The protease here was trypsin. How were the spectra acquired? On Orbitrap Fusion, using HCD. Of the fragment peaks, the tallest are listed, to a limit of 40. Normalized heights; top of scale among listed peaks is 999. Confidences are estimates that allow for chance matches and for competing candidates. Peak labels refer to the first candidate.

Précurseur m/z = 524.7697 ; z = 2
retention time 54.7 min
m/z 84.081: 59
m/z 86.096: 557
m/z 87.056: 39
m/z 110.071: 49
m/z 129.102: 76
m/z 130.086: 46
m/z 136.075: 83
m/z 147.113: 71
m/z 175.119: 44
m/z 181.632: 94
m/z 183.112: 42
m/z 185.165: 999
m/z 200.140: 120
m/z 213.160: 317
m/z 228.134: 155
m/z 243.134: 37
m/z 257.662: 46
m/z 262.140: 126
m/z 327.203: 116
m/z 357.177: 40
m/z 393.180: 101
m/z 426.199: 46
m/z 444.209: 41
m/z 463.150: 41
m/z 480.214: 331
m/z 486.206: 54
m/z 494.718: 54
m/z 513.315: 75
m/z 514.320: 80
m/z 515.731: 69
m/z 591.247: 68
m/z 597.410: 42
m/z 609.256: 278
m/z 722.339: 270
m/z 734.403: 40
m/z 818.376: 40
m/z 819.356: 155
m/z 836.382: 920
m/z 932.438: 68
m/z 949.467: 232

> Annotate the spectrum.
147.113 y1 +K, 262.140 y2 +D, 393.180 y3 +M, 480.214 y4 +S, 609.256 y5 +E, 722.339 y6 +L, 836.382 y7 +N, 949.467 y8 +L, 213.160 b2 +VL, 327.203 b3 +N, 129.102 y1-H2O, 130.086 y1-NH3, 591.247 y5-H2O, 818.376 y7-H2O, 819.356 y7-NH3, 932.438 y8-NH3, 185.165 a2, 200.140 internal-LN-CO, 228.134 internal-LN, 243.134 internal-LE, 357.177 internal-NLE, 444.209 internal-NLES, 463.150 internal-ESMD, 84.081 imm(K-NH3), 86.096 imm(L/I), 87.056 imm(N)

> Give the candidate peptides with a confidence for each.
VLNLESMDK (secure, 99%)

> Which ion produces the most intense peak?
The annotation at m/z 185.165 is a2, which stands for the first 2 residues (VL), charge 1+, minus CO.

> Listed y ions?
y1, y2, y3, y4, y5, y6, y7 and y8.

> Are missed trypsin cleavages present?
No site was missed.

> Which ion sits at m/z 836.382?
The peak at m/z 836.382 is assigned to y7, which represents the last 7 residues (NLESMDK), charge 1+.